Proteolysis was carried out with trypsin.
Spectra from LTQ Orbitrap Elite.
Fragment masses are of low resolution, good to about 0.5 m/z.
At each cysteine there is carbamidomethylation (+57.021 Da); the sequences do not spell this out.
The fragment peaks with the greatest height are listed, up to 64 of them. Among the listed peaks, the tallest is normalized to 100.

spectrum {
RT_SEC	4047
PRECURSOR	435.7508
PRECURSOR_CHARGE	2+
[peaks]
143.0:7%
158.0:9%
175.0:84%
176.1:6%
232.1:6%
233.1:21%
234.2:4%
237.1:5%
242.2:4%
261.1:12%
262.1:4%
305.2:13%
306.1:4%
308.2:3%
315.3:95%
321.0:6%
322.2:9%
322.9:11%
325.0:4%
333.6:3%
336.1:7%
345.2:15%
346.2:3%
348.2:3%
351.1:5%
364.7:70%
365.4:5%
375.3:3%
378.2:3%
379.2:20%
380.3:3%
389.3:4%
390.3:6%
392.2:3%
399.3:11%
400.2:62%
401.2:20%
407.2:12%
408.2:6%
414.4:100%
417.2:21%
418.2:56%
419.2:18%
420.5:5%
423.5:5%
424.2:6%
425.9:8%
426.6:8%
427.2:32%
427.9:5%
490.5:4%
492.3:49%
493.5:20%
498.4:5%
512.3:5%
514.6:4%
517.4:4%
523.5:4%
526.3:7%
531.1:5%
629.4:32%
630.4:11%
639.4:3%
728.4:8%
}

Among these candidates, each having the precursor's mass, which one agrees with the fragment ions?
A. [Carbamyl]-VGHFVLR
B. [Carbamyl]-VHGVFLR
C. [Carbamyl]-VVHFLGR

Best fit: C

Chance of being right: 90%
Assigned peaks: 143.0 b1; 158.0 y1-NH3; 175.0 y1; 232.1 y2; 242.2 b2; 315.3 y5²⁺; 345.2 y3; 351.1 a3; 364.7 y6²⁺; 379.2 b3; 380.3 b3 13C; 427.2 prec-H2O²⁺; 492.3 y4; 493.5 y4 13C; 526.3 b4; 629.4 y5; 630.4 y5 13C; 639.4 b5; 728.4 y6